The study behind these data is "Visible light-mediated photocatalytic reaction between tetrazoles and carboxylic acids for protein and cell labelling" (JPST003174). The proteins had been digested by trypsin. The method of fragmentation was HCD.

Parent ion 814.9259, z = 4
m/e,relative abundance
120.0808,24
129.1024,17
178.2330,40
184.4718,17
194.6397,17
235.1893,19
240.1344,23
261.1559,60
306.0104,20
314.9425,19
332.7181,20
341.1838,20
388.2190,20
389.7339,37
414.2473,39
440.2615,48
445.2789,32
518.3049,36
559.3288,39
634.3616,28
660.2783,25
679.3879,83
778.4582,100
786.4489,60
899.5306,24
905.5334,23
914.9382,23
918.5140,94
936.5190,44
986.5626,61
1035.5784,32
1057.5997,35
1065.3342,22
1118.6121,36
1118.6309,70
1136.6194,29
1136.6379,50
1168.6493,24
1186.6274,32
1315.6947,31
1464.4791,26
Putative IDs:
#1 (cam)-RTVPPAVTGVTFLSGGQSEEEASINLNAINK | 0.70
Neutral mass: 3255.674 Da
Annotation: {"y2+": 261.1559, "y4+": 445.2789, "y5+": 559.3288, "y7+": 786.4489, "y8+": 899.5306, "y9+": 986.5626, "y10+": 1057.5997, "y11+": 1186.6274, "y12+": 1315.6947, "b3+": 414.2473, "b6+": 679.3879, "b7+": 778.4582, "b7++": 389.7339, "b8++": 440.2615, "b9+": 936.5190, "b10+": 1035.5784, "b10++": 518.3049, "b11+": 1136.6379, "y1-H2O+": 129.1024, "y11-H2O+": 1168.6493, "b9-H2O+": 918.5140, "b11-H2O+": 1118.6309, "imm(F)": 120.0808}